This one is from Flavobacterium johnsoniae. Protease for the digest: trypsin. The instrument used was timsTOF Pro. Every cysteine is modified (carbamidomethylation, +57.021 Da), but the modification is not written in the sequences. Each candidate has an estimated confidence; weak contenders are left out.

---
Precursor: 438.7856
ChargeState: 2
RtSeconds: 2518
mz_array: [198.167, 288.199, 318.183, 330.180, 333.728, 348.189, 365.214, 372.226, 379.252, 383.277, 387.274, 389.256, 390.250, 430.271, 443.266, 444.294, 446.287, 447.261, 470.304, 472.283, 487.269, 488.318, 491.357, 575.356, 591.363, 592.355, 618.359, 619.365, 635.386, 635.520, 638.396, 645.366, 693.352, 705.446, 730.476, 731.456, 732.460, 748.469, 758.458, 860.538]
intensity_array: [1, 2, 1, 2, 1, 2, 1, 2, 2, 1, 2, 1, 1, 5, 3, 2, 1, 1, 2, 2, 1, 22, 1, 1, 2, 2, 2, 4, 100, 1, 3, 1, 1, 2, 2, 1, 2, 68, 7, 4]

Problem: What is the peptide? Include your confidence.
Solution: KLFTVLR [almost certain, 99%]

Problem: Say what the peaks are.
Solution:
  635.386 y5
  748.469 y6
  488.318 y4
  430.271 precursor-NH3++
  330.180 int FTV-H2O
  470.304 y4-H2O
  387.274 y3
  288.199 y2
  348.189 int FTV
  618.359 y5-NH3
  372.226 b3-NH3
  472.283 b4-H2O
  389.256 b3
  731.456 y6-NH3

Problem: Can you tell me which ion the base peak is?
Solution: The ion observed at m/z 635.386 is y5. It represents the last 5 residues (FTVLR), charge 1+.

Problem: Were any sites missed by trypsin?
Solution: missed=1; after K1.

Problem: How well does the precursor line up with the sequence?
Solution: Referenced to the computed m/z of 438.7869, the error is -3.0 ppm.

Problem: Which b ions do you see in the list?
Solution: b3.